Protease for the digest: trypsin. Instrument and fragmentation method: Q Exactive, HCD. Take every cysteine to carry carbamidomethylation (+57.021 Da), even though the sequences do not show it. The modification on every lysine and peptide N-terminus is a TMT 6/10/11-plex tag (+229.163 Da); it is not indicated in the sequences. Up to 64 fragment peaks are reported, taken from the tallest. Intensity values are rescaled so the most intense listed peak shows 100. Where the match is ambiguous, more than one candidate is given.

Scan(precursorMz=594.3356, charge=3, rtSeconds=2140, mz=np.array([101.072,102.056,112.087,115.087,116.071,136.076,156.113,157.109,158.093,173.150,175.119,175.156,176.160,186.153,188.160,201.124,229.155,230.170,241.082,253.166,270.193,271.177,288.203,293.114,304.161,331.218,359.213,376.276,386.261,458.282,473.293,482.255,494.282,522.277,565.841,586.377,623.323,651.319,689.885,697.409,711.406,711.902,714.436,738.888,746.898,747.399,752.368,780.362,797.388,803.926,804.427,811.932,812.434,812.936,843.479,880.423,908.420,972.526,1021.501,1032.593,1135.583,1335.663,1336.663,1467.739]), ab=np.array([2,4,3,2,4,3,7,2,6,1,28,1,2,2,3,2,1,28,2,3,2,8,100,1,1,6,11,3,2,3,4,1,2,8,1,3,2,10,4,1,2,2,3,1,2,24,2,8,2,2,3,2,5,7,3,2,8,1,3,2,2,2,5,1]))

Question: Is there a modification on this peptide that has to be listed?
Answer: No, there is none to report.

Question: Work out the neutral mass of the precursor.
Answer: The value is 1779.985 Da, the product of (m/z − 1.00728) and 3.

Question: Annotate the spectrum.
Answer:
- 175.119: y1 +R
- 288.203: y2 +L
- 565.841: y7^2
- 359.213: b1 +E
- 522.277: b2 +Y
- 651.319: b3 +E
- 780.362: b4 +E
- 908.420: b5 +Q
- 1021.501: b6 +I
- 689.885: b7^2 +K
- 747.399: b8^2 +D
- 157.109: y1-H2O
- 158.093: y1-NH3
- 270.193: y2-H2O
- 271.177: y2-NH3
- 738.888: b8-NH3^2
- 331.218: a1
- 494.282: a2
- 623.323: a3
- 752.368: a4
- 880.423: a5
- 293.114: int(YE)
- 473.293: int(KD)
- 586.377: int(IKD)
- 714.436: int(QIKD)
- 101.072: immonium Q
- 102.056: immonium E
- 112.087: immonium R-NH3
- 136.076: immonium Y
- 230.170: intact tag

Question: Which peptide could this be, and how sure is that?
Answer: EYEEQIKDLR, high